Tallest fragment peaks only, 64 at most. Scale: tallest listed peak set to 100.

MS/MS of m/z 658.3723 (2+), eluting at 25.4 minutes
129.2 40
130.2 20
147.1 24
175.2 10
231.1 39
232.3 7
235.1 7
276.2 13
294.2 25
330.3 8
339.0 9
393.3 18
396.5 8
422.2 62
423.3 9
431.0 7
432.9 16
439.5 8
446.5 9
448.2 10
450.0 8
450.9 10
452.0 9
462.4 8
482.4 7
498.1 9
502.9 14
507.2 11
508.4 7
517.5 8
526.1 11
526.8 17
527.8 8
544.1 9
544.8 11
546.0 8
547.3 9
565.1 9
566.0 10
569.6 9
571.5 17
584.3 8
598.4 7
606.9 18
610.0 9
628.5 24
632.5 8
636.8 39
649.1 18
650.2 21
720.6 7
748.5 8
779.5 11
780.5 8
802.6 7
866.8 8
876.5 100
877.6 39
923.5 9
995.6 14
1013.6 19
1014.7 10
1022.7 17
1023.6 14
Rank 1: SSKHPTATIVFK (0.99)
Molecular formula: C60H98N16O17
Theoretical neutral mass: 1314.7296 Da
Annotation: y1-H2O at 129.2, y1 or a2 at 147.1, b2 at 175.2, y2-H2O at 276.2, y2 at 294.2, y3 at 393.3, b4-H2O at 422.2, b9^2 at 462.4, y10^2 at 571.5, y7 at 779.5, y8 at 876.5, y8 isotope at 877.6, b9 at 923.5, y9-H2O at 995.6, y9 at 1013.6, y9 isotope at 1014.7, b10 at 1022.7

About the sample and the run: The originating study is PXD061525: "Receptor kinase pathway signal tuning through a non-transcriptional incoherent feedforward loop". In terms of species, the sample is from Arabidopsis thaliana. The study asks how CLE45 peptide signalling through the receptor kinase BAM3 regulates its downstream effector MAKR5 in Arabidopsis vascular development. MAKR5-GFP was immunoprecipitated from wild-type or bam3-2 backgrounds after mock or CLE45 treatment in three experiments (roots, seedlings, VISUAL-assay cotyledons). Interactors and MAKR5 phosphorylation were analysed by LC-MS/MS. Recorded for this sample: treatment: mock; material: seedlings; time: 2 h treatment; extract: anti-GFP immunoprecipitate, MAKR5 gel band 60-100 kDa. Protein cleavage by trypsin. MS instrument: Orbitrap Fusion. Low-resolution MS/MS; allow 0.5 m/z on fragment masses.